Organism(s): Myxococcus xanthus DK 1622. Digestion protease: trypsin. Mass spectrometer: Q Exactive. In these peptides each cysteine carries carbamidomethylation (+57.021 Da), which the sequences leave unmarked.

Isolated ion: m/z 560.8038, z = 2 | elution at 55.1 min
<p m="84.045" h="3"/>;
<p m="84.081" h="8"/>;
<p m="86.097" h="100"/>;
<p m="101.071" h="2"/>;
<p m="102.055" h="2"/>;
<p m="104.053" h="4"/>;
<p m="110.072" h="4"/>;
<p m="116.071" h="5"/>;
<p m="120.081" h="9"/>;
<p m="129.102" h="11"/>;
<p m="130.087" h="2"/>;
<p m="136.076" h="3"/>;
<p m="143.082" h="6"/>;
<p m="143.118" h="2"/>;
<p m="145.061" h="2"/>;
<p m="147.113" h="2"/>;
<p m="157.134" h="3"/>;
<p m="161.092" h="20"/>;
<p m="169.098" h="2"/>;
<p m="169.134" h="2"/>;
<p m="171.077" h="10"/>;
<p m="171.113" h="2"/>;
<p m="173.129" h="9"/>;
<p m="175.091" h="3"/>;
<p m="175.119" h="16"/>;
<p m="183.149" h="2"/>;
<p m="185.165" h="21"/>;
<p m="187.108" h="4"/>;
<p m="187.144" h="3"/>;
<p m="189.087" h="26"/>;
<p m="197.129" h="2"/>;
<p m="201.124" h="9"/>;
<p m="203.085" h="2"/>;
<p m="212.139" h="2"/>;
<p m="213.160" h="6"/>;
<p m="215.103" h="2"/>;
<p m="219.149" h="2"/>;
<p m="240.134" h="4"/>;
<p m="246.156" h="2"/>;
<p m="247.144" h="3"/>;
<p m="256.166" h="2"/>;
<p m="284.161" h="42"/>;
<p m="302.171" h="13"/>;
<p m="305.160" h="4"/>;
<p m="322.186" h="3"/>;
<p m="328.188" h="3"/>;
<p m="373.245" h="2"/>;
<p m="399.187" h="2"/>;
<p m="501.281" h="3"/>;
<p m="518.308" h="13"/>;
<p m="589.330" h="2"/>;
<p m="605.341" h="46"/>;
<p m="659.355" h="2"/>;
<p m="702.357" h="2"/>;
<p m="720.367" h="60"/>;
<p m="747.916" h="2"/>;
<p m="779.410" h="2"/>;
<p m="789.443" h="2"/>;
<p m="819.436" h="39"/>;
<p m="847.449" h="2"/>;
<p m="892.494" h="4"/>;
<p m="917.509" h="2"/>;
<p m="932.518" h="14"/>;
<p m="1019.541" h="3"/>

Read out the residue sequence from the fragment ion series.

The precursor has m/z 560.8038 and charge 2+, which gives a neutral mass of 1119.593 Da.

y series (read from the C-terminus; start 19.018, water plus a proton):
y1 175.119: +156.101 = R
y2 322.186: +147.067 = F
y4 518.308: +196.122 = a gap that could be P + V
y5 605.341: +87.033 = S
y6 720.367: +115.026 = D
y7 819.436: +99.069 = V
y8 932.518: +113.082 = L/I
Step from the last y ion to MH+: 188.08 = a gap that could be S + T

b series, reading in from the N-terminus, initial value a proton (1.007):
b2 189.087: +188.080 = a gap that could be G + M, or S + T
b3 302.171: +113.084 = L/I

So far the sequence reads [188.080]LVDS[196.122]FR, with masses in place of the unread parts. I and L are not distinguished.

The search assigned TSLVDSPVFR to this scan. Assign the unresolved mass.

Gap 188.080 -> TS (188.080)
Gap 196.122 -> PV (196.121)
The peptide's calculated mass is 1119.592 Da.

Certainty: 0.99
Interpreted peaks:
86.097	imm(L/I)
120.081	imm(F)
161.092	a2
169.134	int(PV-28)
171.077	b2-18
173.129	int(SL-28)
175.119	y1
185.165	int(LV-28)
187.108	int(VD-28)
189.087	b2
197.129	int(PV)
201.124	int(SL)
213.160	int(LV)
215.103	int(VD)
219.149	int(VF-28)
247.144	int(VF)
284.161	b3-18
302.171	b3
305.160	y2-17
322.186	y2
328.188	int(LVD)
399.187	int(VDSP)
501.281	y4-17
518.308	y4
605.341	y5
702.357	y6-18
720.367	y6
819.436	y7
932.518	y8